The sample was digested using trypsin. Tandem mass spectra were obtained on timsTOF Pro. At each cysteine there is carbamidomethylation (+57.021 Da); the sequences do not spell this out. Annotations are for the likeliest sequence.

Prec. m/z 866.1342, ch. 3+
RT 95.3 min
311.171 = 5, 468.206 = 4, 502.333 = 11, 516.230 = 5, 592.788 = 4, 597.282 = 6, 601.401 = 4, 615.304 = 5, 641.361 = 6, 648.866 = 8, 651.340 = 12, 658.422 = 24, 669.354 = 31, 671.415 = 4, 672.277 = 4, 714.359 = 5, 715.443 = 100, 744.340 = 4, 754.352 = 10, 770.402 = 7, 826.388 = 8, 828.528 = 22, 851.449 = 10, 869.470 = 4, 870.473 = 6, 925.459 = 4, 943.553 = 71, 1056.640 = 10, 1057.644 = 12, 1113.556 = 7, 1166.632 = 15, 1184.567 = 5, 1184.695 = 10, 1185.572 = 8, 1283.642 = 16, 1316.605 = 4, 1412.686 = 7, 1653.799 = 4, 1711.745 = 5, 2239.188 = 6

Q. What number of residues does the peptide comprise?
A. Length: 25 residues.

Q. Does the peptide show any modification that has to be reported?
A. No, there is none to report.

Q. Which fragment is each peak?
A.
502.333  y4
601.401  y5 +V
658.422  y6 +G
715.443  y7 +G
828.528  y8 +I
943.553  y9 +D
1056.640  y10 +I
1184.695  y11 +Q
669.354  b7
770.402  b8 +T
869.470  b9 +V
1184.567  b12 +EDA
1283.642  b13 +V
1412.686  b14 +E
651.340  b7-H2O
641.361  a7
311.171  internal PNV
1057.644  y10 isotope

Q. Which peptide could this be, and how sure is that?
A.
- TVASPNVTVEDAVEQIDIGGVTLLR - 0.99

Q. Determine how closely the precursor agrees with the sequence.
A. From the calculated m/z, 866.1325, an error of +2.0 ppm follows.

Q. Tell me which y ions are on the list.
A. y4, y5, y6, y7, y8, y9, y10 and y11.

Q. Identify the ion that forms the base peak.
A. m/z 715.443 = y7; the last 7 residues (GGVTLLR), charge 1+.

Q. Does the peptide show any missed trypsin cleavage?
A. None present.